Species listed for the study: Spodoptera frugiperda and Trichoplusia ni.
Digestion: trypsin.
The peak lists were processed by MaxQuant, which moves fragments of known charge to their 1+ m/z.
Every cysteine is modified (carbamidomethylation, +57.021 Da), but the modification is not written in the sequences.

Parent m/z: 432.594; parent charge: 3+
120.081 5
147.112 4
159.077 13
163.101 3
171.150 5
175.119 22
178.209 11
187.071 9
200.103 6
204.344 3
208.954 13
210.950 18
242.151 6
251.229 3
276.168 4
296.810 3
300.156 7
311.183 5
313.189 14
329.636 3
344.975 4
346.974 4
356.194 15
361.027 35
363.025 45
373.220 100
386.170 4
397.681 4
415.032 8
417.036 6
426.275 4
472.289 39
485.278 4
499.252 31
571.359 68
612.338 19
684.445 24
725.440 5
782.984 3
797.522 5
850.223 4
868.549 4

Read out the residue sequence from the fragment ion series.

Precursor m/z 432.594 at 3+ works out to 1294.760 Da neutral mass.

y ions, from the C-terminus, starting at water plus a proton (19.018):
y1 175.119: +156.101 = R
y2 276.168: +101.049 = T
y3 373.220: +97.052 = P
y4 472.289: +99.069 = V
y5 571.359: +99.070 = V
y6 684.445: +113.086 = L/I
y7 797.522: +113.077 = L/I
y8 868.549: +71.027 = A
Remainder from the last y ion to MH+: 427.22 = an unresolved gap

We read the b series from the N-terminus, starting from a proton (1.007):
b(n) 187.071: +186.064 = possibly W, or A + D, or E + G (order not shown)
b(n) 300.156: +113.085 = L/I
b(n) 499.252: +199.096 = possibly A + Q (order not shown)
b(n) 612.338: +113.086 = L/I

Between the cleavages of b 300.156 and y 868.549, by the precursor mass: 128.07 = Q

Sequence with mass gaps: <gap 186.064>LQALLVVPTR. Any L could be I.

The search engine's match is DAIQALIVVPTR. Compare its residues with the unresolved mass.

DA accounts for the 186.064 gap (calc. 186.064).
Calculated mass 1294.761 Da; observed 1294.760 Da.

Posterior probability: 0.99
Peak labels: y(3) (373.220); y(5) (571.359); y(4) (472.289); b(5) (499.252); y(6) (684.445); y(1) (175.119); b(6) (612.338); y(3)-NH3 (356.194); int AIQ (313.189); a(2) (159.077); b(2) (187.071); b(3) (300.156); int IQ (242.151); int QA (200.103); y(7) (797.522); y(8) (868.549); y(2) (276.168); y(8)-NH3^2 (426.275)